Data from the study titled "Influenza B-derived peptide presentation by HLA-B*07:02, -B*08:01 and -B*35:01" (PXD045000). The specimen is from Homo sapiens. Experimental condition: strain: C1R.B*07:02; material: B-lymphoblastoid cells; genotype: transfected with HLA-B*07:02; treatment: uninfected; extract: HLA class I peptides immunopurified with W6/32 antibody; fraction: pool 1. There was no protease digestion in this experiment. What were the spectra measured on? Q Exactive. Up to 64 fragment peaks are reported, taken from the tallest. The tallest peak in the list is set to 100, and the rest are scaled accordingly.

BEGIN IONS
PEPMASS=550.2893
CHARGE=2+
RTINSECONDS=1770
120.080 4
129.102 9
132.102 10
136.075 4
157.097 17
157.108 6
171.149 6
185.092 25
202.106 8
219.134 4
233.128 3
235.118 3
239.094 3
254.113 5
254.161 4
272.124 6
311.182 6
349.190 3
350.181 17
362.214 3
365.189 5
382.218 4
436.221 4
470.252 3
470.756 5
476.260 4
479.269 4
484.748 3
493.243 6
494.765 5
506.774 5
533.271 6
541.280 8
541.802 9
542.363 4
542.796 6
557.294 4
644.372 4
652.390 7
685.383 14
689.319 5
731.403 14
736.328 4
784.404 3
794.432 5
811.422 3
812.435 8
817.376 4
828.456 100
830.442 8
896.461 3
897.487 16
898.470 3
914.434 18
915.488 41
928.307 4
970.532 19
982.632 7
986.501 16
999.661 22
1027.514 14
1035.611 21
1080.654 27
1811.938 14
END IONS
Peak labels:
132.102	y1
157.097	a2
185.092	b2
254.113	b3-H2O
272.124	b3
484.748	b9++
506.774	y9++
541.280	parent-H2O++
644.372	y5
731.403	y6
811.422	y7-NH3
828.456	y7
898.470	y8-NH3
915.488	y8
First choice: SPSPSVREQL
Certainty: high
PTMs: none
Molecular formula: C46H78N14O17
Calculated monoisotopic mass: 1098.5669 Da
Mass error: -2.6 ppm
Backbone bonds with an ion: 6 of 9
Protein match: Coiled-coil and C2 domain-containing protein 1B (CC2D1B, Q5T0F9)
Taxon: Homo sapiens
Measured neutral mass: 1098.564 Da
Stretches of unproven order: V6-Q9